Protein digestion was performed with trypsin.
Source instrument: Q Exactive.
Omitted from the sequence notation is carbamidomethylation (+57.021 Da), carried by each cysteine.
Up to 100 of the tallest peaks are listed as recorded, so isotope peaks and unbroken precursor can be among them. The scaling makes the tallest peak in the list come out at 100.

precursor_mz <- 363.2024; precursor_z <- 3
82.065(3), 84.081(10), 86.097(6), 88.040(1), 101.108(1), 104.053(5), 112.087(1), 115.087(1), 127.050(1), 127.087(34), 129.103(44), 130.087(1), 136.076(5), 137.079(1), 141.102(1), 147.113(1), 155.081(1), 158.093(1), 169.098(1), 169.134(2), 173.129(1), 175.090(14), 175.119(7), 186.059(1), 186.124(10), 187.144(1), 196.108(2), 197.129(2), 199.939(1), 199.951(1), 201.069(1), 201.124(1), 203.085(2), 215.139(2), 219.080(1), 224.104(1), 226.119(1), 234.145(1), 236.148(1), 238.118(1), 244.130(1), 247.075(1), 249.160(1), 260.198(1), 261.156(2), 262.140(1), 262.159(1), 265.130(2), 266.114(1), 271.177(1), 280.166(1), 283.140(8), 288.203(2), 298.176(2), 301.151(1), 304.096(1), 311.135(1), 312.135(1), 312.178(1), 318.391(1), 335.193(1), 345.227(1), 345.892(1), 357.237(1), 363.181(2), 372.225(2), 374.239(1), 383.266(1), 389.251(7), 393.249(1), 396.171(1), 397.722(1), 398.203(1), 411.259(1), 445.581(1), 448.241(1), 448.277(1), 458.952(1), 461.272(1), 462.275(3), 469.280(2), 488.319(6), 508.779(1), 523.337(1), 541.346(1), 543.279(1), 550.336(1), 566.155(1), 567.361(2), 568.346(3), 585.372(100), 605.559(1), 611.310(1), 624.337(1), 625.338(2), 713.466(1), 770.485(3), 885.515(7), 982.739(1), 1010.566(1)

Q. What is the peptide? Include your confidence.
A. AMDGKPVTIR
Certainty: 99%

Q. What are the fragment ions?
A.
imm(K-NH3)	84.081
imm(L/I)	86.097
imm(D)	88.040
imm(K)	101.108
imm(M)	104.053
imm(R-NH3)	112.087
y1-NH3	158.093
PV-CO internal	169.134
VT-CO internal	173.129
a2	175.090
y1	175.119
y3-H2O^2	186.124
TI-CO internal	187.144
PV internal	197.129
VT internal	201.124
b2	203.085
TI internal	215.139
MD-CO internal	219.080
y4-NH3^2	236.148
MD internal	247.075
y2-NH3	271.177
PVT-H2O internal	280.166
y2	288.203
PVT internal	298.176
DGK internal	301.151
MDG internal	304.096
y6^2	357.237
y3-NH3	372.225
y3	389.251
DGKP internal	398.203
PVTI internal	411.259
b9-H2O^2	448.241
y4	488.319
y9^2	508.779
y5-H2O	567.361
y5-NH3	568.346
y5	585.372
y6	713.466
y7	770.485
y8	885.515

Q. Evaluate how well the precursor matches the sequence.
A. The computed m/z is 363.2025; the error is therefore -0.2 ppm.